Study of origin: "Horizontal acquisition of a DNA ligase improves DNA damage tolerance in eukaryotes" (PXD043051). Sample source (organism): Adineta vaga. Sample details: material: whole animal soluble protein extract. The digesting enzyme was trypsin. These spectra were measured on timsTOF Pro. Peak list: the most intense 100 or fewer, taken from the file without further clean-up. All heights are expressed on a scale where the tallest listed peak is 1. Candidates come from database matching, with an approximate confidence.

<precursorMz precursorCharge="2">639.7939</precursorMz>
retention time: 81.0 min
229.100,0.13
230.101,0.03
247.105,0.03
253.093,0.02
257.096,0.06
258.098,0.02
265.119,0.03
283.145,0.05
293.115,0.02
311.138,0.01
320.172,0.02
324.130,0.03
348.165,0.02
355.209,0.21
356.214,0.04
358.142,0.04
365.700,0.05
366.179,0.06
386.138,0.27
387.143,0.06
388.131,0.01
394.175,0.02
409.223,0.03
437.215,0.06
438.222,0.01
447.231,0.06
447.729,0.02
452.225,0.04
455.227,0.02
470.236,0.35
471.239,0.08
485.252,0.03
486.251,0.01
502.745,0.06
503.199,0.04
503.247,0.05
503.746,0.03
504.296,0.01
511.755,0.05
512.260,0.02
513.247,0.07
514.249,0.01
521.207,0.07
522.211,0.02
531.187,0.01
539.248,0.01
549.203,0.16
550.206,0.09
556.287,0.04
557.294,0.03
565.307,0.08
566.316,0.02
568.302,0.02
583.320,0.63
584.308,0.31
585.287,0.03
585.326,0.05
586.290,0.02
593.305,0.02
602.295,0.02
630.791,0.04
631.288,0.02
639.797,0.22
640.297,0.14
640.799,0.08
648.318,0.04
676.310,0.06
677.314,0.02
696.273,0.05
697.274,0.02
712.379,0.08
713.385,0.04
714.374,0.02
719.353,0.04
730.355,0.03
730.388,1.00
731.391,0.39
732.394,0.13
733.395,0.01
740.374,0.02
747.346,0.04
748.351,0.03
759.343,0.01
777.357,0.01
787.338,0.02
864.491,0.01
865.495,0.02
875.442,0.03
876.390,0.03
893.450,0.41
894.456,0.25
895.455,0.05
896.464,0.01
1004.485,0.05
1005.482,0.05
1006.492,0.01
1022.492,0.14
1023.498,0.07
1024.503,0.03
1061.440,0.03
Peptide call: C(pyrocam)IEYFLDHAK
Confidence in the match: 0.85
Other contenders: none
Monoisotopic mass: 1277.5751 Da
Error: -1.4 ppm
Share of listed intensity explained: 85%
Bonds covered: 8 of 9
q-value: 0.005
Precursor neutral mass: 1277.573 Da
Order not fixed by the main ion series: A9-K10
Peak identities:
| m/z | ion |
|---|---|
| 229.100 | a2 |
| 230.101 | a2 isotope |
| 253.093 | int(DH) |
| 257.096 | b2 |
| 258.098 | b2 isotope |
| 265.119 | int(EY-CO) |
| 283.145 | int(YF-CO) |
| 293.115 | int(EY) |
| 311.138 | int(YF) |
| 324.130 | int(DHA) |
| 355.209 | y3 |
| 356.214 | y3 isotope |
| 358.142 | a3 |
| 365.700 | y6²⁺ |
| 366.179 | int(LDH) |
| 386.138 | b3 |
| 387.143 | b3 isotope |
| 437.215 | int(LDHA) |
| 438.222 | int(LDHA) isotope |
| 447.231 | y7²⁺ |
| 447.729 | y7²⁺ isotope |
| 452.225 | y4-H2O |
| 470.236 | y4 |
| 471.239 | y4 isotope |
| 502.745 | y8-H2O²⁺ |
| 503.247 | y8-H2O²⁺ isotope |
| 503.746 | y8-H2O²⁺ 2nd isotope |
| 511.755 | y8²⁺ |
| 512.260 | y8²⁺ isotope |
| 513.247 | int(FLDH) |
| 514.249 | int(FLDH) isotope |
| 521.207 | a4 |
| 522.211 | a4 isotope |
| 531.187 | b4-H2O |
| 539.248 | int(YFLD) |
| 549.203 | b4 |
| 550.206 | b4 isotope |
| 565.307 | y5-H2O |
| 568.302 | y9²⁺ |
| 583.320 | y5 |
| 630.791 | precursor-H2O²⁺ |
| 631.288 | precursor-H2O²⁺ isotope |
| 639.797 | precursor²⁺ |
| 640.297 | precursor²⁺ isotope |
| 640.799 | precursor²⁺ 2nd isotope |
| 696.273 | b5 |
| 697.274 | b5 isotope |
| 712.379 | y6-H2O |
| 713.385 | y6-H2O isotope |
| 730.388 | y6 |
| 731.391 | y6 isotope |
| 732.394 | y6 2nd isotope |
| 733.395 | y6 3rd isotope |
| 875.442 | y7-H2O |
| 893.450 | y7 |
| 894.456 | y7 isotope |
| 895.455 | y7 2nd isotope |
| 896.464 | y7 3rd isotope |
| 1004.485 | y8-H2O |
| 1005.482 | y8-NH3 |
| 1006.492 | y8-NH3 isotope |
| 1022.492 | y8 |
| 1023.498 | y8 isotope |
| 1024.503 | y8 2nd isotope |
| 1061.440 | b8 |